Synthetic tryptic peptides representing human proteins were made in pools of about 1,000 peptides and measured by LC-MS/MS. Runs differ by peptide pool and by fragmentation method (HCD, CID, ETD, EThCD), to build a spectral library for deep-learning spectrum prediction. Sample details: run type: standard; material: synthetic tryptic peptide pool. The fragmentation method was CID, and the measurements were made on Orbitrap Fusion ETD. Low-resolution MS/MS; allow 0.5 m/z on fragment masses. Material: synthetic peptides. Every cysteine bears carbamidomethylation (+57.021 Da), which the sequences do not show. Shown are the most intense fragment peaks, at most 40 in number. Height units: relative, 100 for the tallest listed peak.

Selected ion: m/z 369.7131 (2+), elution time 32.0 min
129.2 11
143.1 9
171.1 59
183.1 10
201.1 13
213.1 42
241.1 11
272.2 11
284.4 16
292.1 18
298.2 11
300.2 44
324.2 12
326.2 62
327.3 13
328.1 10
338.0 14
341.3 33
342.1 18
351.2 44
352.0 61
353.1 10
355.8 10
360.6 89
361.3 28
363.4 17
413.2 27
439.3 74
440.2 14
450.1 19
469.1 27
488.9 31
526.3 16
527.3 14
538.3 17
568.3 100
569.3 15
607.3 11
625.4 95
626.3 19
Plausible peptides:
- LGELLGH (very high)
Formula: C33H55N9O10
Theoretical neutral mass: 737.4072 Da
Precursor error: +6.0 ppm
Intensity explained: 59%
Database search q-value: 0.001
Specificity: one end was not made by the enzyme
Matched peaks:
ion	m/z
y(5)	568.3
y(6)	625.4
precursor-H2O(2+)	360.6
y(4)	439.3
y(3)	326.2
b(2)	171.1
b(3)	300.2
y(2)	213.1
b(4)	413.2
y(6) isotope	626.3
b(5)	526.3
y(5) isotope	569.3
y(4) isotope	440.2
a(3)	272.2
y(6)-H2O	607.3
a(2)	143.1